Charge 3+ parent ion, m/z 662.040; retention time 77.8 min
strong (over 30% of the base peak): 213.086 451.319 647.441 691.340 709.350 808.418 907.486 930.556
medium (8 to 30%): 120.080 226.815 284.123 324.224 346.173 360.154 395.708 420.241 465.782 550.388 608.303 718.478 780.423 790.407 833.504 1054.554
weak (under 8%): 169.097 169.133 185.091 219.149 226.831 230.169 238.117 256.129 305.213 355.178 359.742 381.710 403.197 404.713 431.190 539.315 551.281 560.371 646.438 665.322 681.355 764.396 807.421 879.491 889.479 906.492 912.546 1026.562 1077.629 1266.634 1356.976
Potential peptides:
* [+304.2071]-DMGTVVFPDAPVK[+304.2071] - 99%
Measured neutral mass: 1983.098 Da
Assigned peaks: [(451.319, "y1"), (550.388, "y2"), (647.441, "y3"), (324.224, "y3^2+"), (718.478, "y4"), (359.742, "y4^2+"), (833.504, "y5"), (930.556, "y6"), (465.782, "y6^2+"), (1077.629, "y7"), (539.315, "y7^2+"), (420.241, "b1"), (551.281, "b2"), (608.303, "b3"), (709.350, "b4"), (808.418, "b5"), (907.486, "b6"), (1054.554, "b7"), (1266.634, "b9"), (912.546, "y6-H2O"), (691.340, "b4-H2O"), (790.407, "b5-H2O"), (889.479, "b6-H2O"), (681.355, "a4"), (780.423, "a5"), (879.491, "a6"), (1026.562, "a7"), (169.097, "internal-AP"), (185.091, "internal-PD-CO"), (213.086, "internal-PD"), (284.123, "internal-PDA"), (360.154, "internal-FPD"), (431.190, "internal-FPDA"), (120.080, "immonium F"), (305.213, "intact tag")]

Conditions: Protein cleavage by trypsin. Spectra were acquired on Orbitrap Fusion Lumos.